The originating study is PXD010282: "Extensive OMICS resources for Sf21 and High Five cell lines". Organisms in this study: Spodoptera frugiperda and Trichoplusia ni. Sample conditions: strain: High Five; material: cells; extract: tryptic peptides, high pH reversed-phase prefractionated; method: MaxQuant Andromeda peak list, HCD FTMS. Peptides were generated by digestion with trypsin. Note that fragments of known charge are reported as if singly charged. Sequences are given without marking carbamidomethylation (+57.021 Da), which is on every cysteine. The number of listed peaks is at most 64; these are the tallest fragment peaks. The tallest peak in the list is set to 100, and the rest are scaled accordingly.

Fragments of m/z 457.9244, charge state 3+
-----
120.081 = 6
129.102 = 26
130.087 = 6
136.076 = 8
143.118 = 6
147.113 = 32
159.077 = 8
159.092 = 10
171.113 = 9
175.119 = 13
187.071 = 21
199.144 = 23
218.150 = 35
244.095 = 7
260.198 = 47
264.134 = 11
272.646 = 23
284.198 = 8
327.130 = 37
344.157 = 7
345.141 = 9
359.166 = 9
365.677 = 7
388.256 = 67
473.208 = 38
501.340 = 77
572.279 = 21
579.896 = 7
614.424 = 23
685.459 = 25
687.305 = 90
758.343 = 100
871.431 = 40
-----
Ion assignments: y1 +K (147.11); y2 +A (218.15); y4 +GL (388.26); y5 +L (501.34); y6 +L (614.42); y7 +A (685.46); b3 +SDR (359.17); b4 +N (473.21); b5 +V (572.28); b6 +D (687.31); b6++ (344.16); b7 +A (758.34); b8 +L (871.43); y1-H2O (129.10); y1-NH3 (130.09); LG-CO internal (143.12); DA-CO internal (159.08); LG internal (171.11); DA internal (187.07); LLG internal (284.20)
Putative peptide: SDRNVDALLGLAK, probability 99%
Modified residues: none | Molecular formula: C58H102N18O20 | Monoisotopic mass: 1370.7518 Da | Error: -0.3 ppm | Bond coverage: 9 of 12 | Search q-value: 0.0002 | Residues whose order the peaks leave open: S1-R3, G10-L11